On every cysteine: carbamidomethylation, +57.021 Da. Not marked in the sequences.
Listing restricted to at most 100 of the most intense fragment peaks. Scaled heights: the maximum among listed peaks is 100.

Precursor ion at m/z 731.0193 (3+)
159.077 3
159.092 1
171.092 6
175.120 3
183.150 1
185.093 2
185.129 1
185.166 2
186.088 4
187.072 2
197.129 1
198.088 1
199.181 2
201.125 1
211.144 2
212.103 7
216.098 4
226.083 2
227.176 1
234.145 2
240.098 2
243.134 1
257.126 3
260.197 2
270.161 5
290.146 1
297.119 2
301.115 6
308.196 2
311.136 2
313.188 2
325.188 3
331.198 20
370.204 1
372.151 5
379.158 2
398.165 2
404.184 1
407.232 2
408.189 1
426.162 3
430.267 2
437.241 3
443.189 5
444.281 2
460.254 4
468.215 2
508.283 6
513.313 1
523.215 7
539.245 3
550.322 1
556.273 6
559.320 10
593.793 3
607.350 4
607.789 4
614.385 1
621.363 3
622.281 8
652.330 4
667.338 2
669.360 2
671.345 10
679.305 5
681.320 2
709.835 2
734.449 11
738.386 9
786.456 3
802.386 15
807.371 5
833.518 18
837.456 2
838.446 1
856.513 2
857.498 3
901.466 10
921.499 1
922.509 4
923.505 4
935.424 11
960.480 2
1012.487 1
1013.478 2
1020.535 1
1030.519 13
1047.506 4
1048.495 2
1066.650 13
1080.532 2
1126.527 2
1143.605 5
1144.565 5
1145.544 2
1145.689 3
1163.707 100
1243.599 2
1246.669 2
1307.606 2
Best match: DANAALLSQYS(fo)QVMYTM(ox)LK
Probability correct: 0.90
Could also be: n/a
Molecular formula: C95H151N23O32S2
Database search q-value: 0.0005
Protein: Uncharacterized protein (SMACR_05559, A0A8S8ZTV1)
Species: Sordaria macrospora
Measured neutral mass: 2190.036 Da
Order not shown by the fragments: D1-A2, S8-Q9, S11-V13, L18-K19
Ion assignments:
a2: 159.077
b2: 187.072
internal ANA: 257.126
y2: 260.197
b3: 301.115
b4: 372.151
y3: 407.232
b5-17: 426.162
b5: 443.189
y4-64: 444.281
y4: 508.283
b6-17: 539.245
b6: 556.273
y5-64: 607.350
b7-17: 652.330
b7: 669.360
y5: 671.345
b8-18: 738.386
y6: 802.386
y7-64: 837.456
y8-17: 1012.487
b10: 1047.506
y9-18: 1126.527
y10-64: 1243.599
y10: 1307.606

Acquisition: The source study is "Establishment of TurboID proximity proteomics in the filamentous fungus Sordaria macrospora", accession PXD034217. Taxonomy: Sordaria macrospora. Experimental condition: material: mycelium; medium: Sordaria Westergaard's medium with 50 nM biotin and 40 mg/L arginine; time: 4 days growth; treatment: biotin boost 10 µM, 30 min; extract: biotin affinity purification (Strep-Tactin). The digesting enzyme was trypsin. Source instrument: Q Exactive HF. Charge deconvolution was applied to those fragments whose charge was readable.